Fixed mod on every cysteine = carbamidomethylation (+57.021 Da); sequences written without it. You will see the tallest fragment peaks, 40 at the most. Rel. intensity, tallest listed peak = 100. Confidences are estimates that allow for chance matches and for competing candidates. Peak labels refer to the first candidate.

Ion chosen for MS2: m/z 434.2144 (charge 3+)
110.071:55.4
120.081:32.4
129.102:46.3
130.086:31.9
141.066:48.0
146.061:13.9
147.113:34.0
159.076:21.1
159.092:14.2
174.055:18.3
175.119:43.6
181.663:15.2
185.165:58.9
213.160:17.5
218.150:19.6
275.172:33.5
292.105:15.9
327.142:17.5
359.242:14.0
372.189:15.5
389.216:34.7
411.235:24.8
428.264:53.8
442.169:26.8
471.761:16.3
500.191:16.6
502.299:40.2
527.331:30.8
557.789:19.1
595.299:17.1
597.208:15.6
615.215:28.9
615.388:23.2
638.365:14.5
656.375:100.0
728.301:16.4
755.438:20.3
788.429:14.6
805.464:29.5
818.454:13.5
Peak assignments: 147.113: y1 | 218.150: y2 | 275.172: y3 | 389.216: y4 | 502.299: y5 | 615.388: y6 | 805.464: y7 | 471.761: y8++ | 557.789: y10++ | 129.102: y1-H2O | 130.086: y1-NH3 | 372.189: y4-NH3 | 788.429: y7-NH3 | 159.076: a2 | 500.191: internal GDHW[Trp->Kynurenin] | 110.071: immonium H | 159.092: immonium W
Proposed sequence: ADGDHW[Trp->Kynurenin]ILNGAK, 90%
Modified residues: oxidation to kynurenine on W6; Formula: C56H85N17O19; Calculated monoisotopic mass: 1299.6208 Da; Mass error: +0.5 ppm; Intensity explained: 41%; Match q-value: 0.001; Order not shown by the fragments: A1-D2, G3-D4

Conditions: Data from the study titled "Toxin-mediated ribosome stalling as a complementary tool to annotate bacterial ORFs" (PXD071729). Sample from Mycobacterium tuberculosis H37Rv. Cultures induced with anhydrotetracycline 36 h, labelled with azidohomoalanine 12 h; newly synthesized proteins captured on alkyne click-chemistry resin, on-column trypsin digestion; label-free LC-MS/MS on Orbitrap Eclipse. The proteins underwent trypsin digestion. Acquisition instrument: Orbitrap Eclipse.